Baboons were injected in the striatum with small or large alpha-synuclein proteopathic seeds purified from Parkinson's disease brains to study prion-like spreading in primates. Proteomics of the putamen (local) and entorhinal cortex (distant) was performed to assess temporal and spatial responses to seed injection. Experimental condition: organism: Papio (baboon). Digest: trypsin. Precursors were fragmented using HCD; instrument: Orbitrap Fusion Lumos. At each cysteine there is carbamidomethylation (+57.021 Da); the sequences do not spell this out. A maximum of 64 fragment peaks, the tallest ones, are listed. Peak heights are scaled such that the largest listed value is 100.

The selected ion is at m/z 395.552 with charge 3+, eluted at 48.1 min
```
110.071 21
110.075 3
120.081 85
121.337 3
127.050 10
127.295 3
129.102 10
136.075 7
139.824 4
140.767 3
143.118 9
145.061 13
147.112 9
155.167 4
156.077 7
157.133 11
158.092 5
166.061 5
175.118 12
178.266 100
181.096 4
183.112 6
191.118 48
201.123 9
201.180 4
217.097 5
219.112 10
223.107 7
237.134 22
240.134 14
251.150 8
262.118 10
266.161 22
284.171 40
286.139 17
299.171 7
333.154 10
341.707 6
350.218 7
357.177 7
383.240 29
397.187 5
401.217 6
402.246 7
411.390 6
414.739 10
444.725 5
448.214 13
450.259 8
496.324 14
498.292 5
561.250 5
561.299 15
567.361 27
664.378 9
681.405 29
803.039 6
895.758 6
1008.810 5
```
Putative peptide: DGLAFNAIVHK
Est. probability: 99%
Other contenders: none in contention
PTMs: none
Molecular formula: C54H85N15O15
Cleavages seen: 8 of 10
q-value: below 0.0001
Observed mass: 1183.634 Da
Peak labels:
110.071: immonium H
120.081: immonium F
129.102: y1-H2O
145.061: a2
147.112: y1
191.118: internal AF-CO
219.112: internal AF
237.134: internal VH
262.118: internal FN
266.161: y2-H2O
284.171: y2
286.139: b3
299.171: internal NAI
333.154: internal AFN
350.218: internal IVH
357.177: b4
383.240: y3
414.739: y7(2+)
450.259: y8(2+)
496.324: y4
498.292: y9-NH3(2+)
567.361: y5
664.378: y6-NH3
681.405: y6